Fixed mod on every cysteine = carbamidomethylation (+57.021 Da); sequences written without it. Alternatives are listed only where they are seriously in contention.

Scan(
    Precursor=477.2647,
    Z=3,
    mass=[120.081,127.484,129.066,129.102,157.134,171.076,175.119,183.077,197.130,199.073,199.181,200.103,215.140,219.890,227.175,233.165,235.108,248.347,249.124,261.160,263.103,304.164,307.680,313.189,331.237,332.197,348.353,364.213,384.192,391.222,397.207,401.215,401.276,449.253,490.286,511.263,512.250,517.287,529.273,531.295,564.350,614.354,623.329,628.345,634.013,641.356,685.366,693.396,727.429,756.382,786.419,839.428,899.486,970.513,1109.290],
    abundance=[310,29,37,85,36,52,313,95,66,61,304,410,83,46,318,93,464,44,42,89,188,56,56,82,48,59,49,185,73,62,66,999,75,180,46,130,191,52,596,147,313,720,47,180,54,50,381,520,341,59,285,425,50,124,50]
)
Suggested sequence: AQIFALTGVQPER (confidence 99%)
Precursor error: -0.2 ppm | Bond coverage: 10 of 12 | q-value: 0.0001 | Neutral mass: 1428.772 Da
Fragment ions: imm F = 120.081 | y1+ = 175.119 | b2-NH3+ = 183.077 | LT-H2O internal = 197.130 | b2+ = 200.103 | LT internal = 215.140 | IF-CO internal = 233.165 | IF internal = 261.160 | y2+ = 304.164 | b3+ = 313.189 | IFA internal = 332.197 | y3-NH3+ = 384.192 | y3+ = 401.215 | y4-H2O+ = 511.263 | y4-NH3+ = 512.250 | y4+ = 529.273 | b5+ = 531.295 | y5+ = 628.345 | y6+ = 685.366 | y7+ = 786.419 | y8+ = 899.486

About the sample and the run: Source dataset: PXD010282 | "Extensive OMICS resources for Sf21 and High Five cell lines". Species in the dataset: Spodoptera frugiperda and Trichoplusia ni. Conditions of this sample: strain: High Five; material: cells; extract: tryptic peptides, high pH reversed-phase prefractionated; method: MaxQuant Andromeda peak list, HCD FTMS. Peptides were generated by digestion with trypsin. Fragment peaks have been charge-reduced to 1+ wherever their charge could be determined.